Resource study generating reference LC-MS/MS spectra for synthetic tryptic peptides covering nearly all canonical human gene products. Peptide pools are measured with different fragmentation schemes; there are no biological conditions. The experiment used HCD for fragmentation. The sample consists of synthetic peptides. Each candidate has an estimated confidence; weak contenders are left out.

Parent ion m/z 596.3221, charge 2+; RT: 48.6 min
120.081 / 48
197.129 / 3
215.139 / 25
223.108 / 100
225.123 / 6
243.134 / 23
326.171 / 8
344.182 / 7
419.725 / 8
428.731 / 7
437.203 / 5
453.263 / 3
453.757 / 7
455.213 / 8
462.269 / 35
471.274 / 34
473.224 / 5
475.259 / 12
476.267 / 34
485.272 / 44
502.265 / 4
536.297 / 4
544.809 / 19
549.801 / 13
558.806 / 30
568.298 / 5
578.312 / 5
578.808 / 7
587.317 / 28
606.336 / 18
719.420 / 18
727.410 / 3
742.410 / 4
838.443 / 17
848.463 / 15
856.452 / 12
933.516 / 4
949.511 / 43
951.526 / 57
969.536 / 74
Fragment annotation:
223.108	y2 +FG
606.336	y5 +RNI
719.420	y6 +L
848.463	y7 +E
949.511	y8 +T
475.259	y8^2
243.134	b2 +EL
344.182	b3 +T
473.224	b4 +E
742.410	b6 +LR
856.452	b7 +N
428.731	b7^2
969.536	b8 +I
485.272	b8^2
558.806	b9^2 +F
225.123	b2-H2O
326.171	b3-H2O
455.213	b4-H2O
568.298	b5-H2O
838.443	b7-H2O
419.725	b7-H2O^2
951.526	b8-H2O
476.267	b8-H2O^2
549.801	b9-H2O^2
215.139	a2
587.317	parent-H2O^2
120.081	imm F
Peptide call: ELTELRNIFG (confidence 99%)